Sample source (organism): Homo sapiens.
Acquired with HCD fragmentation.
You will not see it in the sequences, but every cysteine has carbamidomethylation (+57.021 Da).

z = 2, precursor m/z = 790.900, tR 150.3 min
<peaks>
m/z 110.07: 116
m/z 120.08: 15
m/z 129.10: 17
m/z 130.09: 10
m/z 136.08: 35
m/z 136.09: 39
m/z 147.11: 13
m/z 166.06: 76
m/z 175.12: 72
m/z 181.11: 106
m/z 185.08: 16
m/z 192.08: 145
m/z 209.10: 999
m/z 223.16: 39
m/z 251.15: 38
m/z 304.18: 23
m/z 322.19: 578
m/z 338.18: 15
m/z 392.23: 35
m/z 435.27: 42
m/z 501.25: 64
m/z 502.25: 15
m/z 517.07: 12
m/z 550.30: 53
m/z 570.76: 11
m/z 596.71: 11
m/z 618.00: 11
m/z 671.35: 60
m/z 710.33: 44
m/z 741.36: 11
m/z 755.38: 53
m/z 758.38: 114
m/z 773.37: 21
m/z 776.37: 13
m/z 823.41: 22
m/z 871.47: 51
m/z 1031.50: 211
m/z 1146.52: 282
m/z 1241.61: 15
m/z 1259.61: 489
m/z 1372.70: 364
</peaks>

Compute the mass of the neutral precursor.
First m/z − 1.00728, then × 2: 1579.785 Da.

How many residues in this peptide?
Number of residues: 13.

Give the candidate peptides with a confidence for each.
- AHILDCLSGIYYR | 99%

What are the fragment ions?
immonium H 110.07
immonium Y 136.08
y1 175.12
a2 181.11
b2 209.10
int HI-CO 223.16
int HI 251.15
b3-H2O 304.18
b3 322.19
y2 338.18
b4 435.27
y3 501.25
b5 550.30
y5 671.35
b6 710.33
y6-NH3 741.36
y12^2 755.38
y6 758.38
b7 823.41
y7 871.47
y8 1031.50
y9 1146.52
y10-H2O 1241.61
y10 1259.61
y11 1372.70

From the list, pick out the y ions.
y1, y2, y3, y5, y6, y7, y8, y9, y10, y11 and y12.

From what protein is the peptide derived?
E3 ubiquitin-protein ligase RNF213 (RNF213, Q63HN8), residues 786 to 798.

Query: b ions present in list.
b2, b3, b4, b5, b6 and b7.